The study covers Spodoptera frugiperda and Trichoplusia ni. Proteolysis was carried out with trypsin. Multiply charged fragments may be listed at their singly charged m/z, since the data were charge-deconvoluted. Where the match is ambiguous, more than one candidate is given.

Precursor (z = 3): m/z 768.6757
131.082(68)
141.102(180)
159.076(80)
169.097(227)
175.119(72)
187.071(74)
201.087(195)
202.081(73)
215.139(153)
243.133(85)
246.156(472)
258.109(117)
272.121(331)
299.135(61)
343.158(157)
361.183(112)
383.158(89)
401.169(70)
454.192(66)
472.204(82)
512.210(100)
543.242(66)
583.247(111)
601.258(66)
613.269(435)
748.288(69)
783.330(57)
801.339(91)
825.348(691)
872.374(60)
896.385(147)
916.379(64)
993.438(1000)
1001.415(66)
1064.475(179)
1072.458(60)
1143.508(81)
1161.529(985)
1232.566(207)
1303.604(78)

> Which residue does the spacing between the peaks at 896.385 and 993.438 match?
The match is proline (P): gap 97.053, residue mass 97.053.

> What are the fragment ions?
| m/z | ion |
|---|---|
| 993.438 | y9 |
| 1161.529 | y11 |
| 825.348 | y7 |
| 246.156 | y2 |
| 613.269 | y5 |
| 169.097 | int(AP) |
| 1232.566 | y12 |
| 201.087 | int(EA) |
| 141.102 | int(AP-CO) |
| 1064.475 | y10 |
| 896.385 | y8 |
| 258.109 | int(AGE) |
| 361.183 | y3 |
| 583.247 | b8-H2O |
| 512.210 | b7-H2O |
| 801.339 | b10 |
| 159.076 | b2 |
| 1303.604 | y13 |
| 187.071 | int(GE) |
| 202.081 | int(SGG) |
| 175.119 | y1 |
| 401.169 | int(EAAE) |
| 131.082 | a2 |
| 601.258 | b8 |
| 1001.415 | b12 |
| 1072.458 | b13 |
| 872.374 | b11 |
| 783.330 | b10-H2O |

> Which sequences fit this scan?
ASGGAGEAAEAEAAPAPAPDHDDAR, 0.99

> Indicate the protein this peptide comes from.
Double-stranded RNA-binding protein Staufen homolog 2 isoform X1 (LOC118269741, A0A9R0EKM0, Spodoptera frugiperda), residues 186 to 210.

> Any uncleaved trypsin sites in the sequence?
Count: 0.

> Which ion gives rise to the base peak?
You are looking at y9 at m/z 993.438, which corresponds to the last 9 residues (PAPDHDDAR), charge 1+.

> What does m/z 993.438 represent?
At m/z 993.438 the ion is y9, which denotes the last 9 residues (PAPDHDDAR), charge 1+.